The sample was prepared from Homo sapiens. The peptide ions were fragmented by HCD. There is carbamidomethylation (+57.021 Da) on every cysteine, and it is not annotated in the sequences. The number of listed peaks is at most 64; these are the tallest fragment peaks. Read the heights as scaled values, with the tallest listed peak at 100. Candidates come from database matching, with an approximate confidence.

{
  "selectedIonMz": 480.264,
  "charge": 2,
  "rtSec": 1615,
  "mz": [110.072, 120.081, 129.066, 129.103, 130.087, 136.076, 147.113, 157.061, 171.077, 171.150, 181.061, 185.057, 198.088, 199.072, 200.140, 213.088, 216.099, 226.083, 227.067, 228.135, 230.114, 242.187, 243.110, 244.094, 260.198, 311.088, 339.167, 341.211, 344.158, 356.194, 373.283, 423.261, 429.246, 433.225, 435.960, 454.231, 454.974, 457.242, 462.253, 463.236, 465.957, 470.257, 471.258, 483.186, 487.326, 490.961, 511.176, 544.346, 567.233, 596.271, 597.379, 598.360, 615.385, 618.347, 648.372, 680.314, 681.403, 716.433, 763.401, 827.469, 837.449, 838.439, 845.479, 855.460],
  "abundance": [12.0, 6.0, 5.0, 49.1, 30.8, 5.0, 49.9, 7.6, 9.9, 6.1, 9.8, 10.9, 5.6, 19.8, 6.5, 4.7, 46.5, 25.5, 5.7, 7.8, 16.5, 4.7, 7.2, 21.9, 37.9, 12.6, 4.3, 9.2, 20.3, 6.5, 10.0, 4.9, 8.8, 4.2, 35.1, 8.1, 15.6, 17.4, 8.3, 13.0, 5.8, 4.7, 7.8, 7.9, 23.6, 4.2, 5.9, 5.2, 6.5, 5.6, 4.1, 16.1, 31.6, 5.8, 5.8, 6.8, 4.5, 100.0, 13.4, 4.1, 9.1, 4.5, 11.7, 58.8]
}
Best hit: NETQNILK
P(correct): 99%
Lower-ranked matches: n/a
PTMs: none | Theoretical neutral mass: 958.5084 Da | Bonds covered: 7 of 7 | Protein: Kinesin-like protein KIF16B (KIF16B, Q96L93) | Location: 427-434 | Measured neutral mass: 958.513 Da
Fragment assignments: 716.433 [y6], 147.113 [y1], 129.103 [y1-H2O], 216.099 [a2], 260.198 [y2], 615.385 [y5], 130.087 [y1-NH3], 226.083 [b2-H2O], 487.326 [y4], 244.094 [b2], 344.158 [internal-TQN], 457.242 [internal-TQNI], 230.114 [internal-TQ], 598.360 [y5-NH3], 845.479 [y7], 373.283 [y3], 471.258 [precursor-H2O^2], 228.135 [internal-NI], 243.110 [internal-QN], 356.194 [internal-QNI], 200.140 [internal-NI-CO], 227.067 [b2-NH3], 242.187 [y2-H2O], 827.469 [y7-H2O]